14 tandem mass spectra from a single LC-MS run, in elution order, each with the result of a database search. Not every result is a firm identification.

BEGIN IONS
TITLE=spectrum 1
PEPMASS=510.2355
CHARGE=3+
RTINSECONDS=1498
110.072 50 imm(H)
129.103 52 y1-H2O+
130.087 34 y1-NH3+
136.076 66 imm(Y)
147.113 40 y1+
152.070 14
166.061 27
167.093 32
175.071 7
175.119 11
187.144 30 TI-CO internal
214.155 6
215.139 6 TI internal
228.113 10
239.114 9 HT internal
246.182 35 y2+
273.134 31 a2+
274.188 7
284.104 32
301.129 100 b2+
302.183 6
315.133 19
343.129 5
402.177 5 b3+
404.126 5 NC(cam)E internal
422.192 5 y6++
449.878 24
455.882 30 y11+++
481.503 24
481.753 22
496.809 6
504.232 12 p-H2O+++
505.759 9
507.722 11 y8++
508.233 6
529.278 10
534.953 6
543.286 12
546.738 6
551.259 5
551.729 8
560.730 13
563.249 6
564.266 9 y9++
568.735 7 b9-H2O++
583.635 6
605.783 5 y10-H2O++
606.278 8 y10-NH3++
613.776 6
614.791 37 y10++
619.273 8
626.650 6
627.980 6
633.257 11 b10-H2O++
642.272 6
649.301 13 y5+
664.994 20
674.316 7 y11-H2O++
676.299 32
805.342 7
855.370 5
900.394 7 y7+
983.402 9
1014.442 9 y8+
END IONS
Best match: YHTINGH(cam)NC(cam)EVK
Est. probability: 90%
Molecular formula: C64H97N21O21S
Intensity explained: 59%
Order not shown by the fragments: N8-E10

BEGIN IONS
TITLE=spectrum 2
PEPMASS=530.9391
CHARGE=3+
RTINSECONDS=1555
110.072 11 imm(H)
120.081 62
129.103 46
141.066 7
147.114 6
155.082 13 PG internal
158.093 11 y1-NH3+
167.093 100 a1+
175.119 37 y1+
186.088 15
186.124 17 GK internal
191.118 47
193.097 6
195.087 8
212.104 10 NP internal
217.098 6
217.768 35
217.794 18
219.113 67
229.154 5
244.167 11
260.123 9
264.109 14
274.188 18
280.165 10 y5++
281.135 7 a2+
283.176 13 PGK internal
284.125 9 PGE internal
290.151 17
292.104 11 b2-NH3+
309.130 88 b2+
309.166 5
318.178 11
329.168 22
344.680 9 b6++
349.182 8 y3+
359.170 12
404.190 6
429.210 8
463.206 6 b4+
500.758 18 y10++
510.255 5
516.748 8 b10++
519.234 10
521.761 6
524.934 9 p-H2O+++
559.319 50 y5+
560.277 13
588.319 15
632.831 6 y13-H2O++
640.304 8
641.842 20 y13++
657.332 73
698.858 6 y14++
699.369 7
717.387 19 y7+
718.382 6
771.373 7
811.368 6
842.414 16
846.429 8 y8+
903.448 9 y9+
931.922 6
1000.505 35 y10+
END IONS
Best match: H(cam)NPGKPGEGTPISSR
Est. probability: 65%
Could also be: (cam)-HNPGKPGEGTPISSR, probability 25%
The site of the modification is ambiguous.

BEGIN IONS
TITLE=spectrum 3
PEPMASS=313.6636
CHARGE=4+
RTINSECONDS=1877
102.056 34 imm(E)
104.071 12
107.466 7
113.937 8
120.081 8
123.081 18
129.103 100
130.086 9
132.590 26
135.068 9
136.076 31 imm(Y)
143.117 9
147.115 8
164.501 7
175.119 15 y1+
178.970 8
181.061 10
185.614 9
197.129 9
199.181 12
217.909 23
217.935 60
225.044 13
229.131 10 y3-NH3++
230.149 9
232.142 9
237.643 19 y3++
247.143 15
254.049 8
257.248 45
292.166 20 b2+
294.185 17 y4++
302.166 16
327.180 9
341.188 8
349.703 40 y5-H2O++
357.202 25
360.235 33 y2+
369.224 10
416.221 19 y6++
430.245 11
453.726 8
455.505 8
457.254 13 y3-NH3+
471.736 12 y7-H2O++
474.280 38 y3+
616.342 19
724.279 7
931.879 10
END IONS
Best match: KYEDEINK(cam)R
Est. probability: 75%

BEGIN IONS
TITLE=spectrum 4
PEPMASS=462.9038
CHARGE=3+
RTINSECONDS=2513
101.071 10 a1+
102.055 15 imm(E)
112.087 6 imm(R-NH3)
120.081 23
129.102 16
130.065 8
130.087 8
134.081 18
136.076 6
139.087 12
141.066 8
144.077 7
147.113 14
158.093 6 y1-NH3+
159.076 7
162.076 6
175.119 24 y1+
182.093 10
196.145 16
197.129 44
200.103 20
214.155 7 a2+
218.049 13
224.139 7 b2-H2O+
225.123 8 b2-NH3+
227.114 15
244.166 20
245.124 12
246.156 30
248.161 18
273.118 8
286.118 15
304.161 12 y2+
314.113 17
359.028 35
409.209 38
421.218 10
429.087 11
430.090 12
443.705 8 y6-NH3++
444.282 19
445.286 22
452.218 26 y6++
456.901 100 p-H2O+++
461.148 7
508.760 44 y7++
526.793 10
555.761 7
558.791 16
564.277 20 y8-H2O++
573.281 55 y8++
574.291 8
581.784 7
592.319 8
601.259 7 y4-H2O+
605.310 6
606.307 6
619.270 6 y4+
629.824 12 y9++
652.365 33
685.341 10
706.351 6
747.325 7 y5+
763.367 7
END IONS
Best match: QLELRQE(cam)EER
Est. probability: 40%
Could also be: QLELRQEE(cam)ER, probability 35%
The site of the modification is ambiguous.

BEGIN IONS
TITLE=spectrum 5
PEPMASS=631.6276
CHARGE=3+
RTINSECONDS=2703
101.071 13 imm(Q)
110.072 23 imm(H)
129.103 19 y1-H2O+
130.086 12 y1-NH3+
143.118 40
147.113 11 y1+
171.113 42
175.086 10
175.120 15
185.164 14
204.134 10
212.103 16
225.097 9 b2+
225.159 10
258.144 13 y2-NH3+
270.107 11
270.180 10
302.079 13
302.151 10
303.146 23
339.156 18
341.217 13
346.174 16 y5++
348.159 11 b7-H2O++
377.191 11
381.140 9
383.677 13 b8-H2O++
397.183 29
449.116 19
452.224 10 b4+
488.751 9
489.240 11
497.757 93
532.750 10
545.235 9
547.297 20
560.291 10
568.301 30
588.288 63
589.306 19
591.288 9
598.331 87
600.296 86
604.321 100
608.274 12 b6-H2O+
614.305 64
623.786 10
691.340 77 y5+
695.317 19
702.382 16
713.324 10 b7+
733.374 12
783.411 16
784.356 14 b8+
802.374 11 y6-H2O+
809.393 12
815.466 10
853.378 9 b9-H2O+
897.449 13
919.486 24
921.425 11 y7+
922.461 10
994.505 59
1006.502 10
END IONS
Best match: HSLNSSSASTTEPD(cam)FQK
Est. probability: 40%

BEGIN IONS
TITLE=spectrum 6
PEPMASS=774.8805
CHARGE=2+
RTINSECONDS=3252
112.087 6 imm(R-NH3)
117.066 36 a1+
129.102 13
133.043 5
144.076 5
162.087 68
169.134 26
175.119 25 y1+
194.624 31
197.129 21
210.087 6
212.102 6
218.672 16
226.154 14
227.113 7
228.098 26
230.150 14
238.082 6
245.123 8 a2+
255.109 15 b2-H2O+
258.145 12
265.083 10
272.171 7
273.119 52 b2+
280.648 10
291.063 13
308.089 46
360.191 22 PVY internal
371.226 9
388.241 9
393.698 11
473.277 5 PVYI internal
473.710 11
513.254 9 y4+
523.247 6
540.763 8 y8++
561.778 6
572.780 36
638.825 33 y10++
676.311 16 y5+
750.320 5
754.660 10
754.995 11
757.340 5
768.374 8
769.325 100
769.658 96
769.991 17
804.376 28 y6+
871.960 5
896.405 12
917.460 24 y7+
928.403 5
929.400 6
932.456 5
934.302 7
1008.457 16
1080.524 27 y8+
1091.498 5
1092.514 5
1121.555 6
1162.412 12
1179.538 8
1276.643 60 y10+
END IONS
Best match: (cam)-SQPVYIQYSNHR
Est. probability: 60%

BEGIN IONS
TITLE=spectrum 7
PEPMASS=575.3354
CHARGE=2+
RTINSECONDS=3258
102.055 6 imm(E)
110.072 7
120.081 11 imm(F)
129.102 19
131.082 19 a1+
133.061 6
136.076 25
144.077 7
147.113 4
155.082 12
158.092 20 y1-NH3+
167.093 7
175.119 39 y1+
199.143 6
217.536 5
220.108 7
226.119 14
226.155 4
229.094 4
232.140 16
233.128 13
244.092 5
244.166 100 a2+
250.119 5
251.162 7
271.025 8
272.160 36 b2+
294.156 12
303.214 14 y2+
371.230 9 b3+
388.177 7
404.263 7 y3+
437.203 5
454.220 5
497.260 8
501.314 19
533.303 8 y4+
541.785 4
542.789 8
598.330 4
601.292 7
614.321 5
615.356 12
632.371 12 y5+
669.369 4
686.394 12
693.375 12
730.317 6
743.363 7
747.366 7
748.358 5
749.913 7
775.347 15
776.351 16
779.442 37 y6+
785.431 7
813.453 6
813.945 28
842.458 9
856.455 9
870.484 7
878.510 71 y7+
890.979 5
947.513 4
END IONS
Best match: (cam)-TIVFVETKR
Est. probability: 55%

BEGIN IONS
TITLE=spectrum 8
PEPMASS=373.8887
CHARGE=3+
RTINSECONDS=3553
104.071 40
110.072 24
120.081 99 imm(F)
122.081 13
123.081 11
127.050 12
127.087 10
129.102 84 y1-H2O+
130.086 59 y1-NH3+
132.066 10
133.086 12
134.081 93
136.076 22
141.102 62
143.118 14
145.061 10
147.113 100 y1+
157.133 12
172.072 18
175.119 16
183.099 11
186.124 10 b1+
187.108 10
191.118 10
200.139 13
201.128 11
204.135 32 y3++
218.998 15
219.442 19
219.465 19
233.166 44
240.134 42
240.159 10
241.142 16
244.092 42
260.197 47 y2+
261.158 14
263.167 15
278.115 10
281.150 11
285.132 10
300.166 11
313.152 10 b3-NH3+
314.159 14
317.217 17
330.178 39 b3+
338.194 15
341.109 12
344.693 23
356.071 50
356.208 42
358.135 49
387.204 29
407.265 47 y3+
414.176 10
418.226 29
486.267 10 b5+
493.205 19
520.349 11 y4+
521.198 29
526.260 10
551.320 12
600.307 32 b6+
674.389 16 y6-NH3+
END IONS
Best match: (cam)-KSGVGNIFIK
Est. probability: 80%
Could also be: K(cam)SGVGNIFIK, probability 5%
The site of the modification is ambiguous.

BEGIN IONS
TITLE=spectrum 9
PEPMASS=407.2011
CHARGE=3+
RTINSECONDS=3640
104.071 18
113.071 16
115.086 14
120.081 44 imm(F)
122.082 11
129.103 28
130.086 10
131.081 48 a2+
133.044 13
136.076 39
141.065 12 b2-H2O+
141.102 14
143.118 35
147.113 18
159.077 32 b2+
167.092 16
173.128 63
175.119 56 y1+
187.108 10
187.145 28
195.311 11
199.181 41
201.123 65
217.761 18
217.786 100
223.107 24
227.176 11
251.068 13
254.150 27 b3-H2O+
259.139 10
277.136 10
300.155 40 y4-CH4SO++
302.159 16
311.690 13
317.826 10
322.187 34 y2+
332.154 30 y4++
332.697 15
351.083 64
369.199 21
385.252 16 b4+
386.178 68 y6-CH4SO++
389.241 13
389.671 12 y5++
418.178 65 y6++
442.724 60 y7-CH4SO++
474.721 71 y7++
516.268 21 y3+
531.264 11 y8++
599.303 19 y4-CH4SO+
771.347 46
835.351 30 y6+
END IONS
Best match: ASLLGDM(ox)H(cam)FR
Est. probability: 75%

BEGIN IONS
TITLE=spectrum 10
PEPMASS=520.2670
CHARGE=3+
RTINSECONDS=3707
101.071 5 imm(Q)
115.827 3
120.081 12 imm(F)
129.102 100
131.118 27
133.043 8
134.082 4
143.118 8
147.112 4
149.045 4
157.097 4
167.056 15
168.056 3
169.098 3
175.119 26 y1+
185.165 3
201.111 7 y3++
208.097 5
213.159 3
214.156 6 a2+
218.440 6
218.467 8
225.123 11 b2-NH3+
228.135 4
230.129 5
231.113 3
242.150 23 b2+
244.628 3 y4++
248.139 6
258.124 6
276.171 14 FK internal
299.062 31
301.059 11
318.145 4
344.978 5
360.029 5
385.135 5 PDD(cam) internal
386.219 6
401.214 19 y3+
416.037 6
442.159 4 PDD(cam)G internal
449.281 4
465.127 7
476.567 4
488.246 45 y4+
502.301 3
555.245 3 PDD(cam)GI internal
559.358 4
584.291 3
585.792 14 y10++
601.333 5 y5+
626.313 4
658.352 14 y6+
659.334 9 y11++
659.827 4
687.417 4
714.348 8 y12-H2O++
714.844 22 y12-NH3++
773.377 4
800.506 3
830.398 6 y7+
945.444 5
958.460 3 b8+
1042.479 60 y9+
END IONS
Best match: IQFKPDD(cam)GISPER
Est. probability: 40%
Could also be: IQFKPD(cam)DGISPER, probability 35%
The site of the modification is ambiguous.

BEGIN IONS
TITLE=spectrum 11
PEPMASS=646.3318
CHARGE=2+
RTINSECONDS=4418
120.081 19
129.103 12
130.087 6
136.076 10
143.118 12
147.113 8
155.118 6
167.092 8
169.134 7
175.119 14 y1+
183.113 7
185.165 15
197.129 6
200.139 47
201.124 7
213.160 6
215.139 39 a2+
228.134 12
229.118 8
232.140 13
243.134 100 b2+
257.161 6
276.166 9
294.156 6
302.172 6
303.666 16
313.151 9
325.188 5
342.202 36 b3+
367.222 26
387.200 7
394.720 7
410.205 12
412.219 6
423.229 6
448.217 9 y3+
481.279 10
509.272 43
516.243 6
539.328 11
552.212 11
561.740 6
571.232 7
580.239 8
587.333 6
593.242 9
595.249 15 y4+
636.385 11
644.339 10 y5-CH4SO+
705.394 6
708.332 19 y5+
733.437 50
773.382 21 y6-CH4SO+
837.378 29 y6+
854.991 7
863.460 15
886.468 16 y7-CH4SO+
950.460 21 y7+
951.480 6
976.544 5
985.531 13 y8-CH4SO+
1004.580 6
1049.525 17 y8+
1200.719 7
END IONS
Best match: IEVIEIM(ox)TD(cam)R
Est. probability: 70%

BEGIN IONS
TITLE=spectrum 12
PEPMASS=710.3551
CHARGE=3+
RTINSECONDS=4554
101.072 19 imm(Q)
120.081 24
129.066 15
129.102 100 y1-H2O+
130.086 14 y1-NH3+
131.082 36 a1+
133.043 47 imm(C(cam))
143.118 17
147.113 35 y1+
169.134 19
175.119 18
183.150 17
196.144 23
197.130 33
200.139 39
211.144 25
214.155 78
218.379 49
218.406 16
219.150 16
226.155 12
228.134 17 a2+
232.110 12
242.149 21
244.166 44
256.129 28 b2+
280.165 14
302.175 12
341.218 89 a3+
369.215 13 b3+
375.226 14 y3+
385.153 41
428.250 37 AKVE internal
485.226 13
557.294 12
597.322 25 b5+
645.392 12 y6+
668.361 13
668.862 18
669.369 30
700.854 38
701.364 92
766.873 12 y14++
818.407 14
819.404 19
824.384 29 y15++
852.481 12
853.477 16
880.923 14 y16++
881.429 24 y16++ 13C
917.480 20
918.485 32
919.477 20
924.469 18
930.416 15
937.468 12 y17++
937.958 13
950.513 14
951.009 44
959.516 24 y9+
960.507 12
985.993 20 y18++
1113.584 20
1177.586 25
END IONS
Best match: (cam)-TPLIDLC(cam)DGQADQAAKVEK
Est. probability: 80%

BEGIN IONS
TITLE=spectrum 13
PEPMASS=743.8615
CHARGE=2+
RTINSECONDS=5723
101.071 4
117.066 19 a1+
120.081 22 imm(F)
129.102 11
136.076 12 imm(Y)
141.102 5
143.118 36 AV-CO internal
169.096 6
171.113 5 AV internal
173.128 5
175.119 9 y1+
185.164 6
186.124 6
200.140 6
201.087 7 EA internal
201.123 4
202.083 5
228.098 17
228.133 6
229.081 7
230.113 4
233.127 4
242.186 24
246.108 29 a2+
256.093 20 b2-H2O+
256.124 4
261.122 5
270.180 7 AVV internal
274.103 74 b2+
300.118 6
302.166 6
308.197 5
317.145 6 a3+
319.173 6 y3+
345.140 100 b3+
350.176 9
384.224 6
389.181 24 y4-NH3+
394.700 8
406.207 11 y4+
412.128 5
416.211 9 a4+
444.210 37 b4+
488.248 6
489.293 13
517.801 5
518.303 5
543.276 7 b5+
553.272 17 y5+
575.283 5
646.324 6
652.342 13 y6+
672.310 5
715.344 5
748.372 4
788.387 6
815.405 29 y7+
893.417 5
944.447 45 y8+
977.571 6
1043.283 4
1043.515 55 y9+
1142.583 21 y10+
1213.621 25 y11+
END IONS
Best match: (cam)-SEAVVEYVFSGSR
Est. probability: 60%
Could also be: SE(cam)AVVEYVFSGSR, probability 10%
The site of the modification is ambiguous.

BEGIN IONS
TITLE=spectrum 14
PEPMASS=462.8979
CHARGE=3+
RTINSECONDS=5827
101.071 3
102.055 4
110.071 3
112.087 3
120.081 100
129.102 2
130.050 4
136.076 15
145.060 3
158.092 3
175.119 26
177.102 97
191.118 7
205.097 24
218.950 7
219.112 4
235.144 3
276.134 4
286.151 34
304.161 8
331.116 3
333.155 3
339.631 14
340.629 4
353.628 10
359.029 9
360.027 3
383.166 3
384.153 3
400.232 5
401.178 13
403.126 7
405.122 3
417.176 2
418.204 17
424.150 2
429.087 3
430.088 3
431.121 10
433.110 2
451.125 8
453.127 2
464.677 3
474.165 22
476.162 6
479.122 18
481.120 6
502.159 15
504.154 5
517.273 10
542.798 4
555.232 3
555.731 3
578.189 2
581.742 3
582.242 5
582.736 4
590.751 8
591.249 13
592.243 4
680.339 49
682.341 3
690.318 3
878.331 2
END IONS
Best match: no confident match

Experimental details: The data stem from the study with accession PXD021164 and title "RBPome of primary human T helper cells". Source species: Homo sapiens. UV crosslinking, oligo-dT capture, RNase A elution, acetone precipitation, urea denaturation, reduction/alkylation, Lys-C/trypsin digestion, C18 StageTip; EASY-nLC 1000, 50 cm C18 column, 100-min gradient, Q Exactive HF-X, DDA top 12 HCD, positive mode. Sample conditions: material: CD4+ T helper cells (TH0 culture); treatment: UV crosslinking; extract: oligo-dT RNA interactome capture eluate, RNase treated. Protein cleavage by trypsin. The technique used to fragment the peptides was HCD.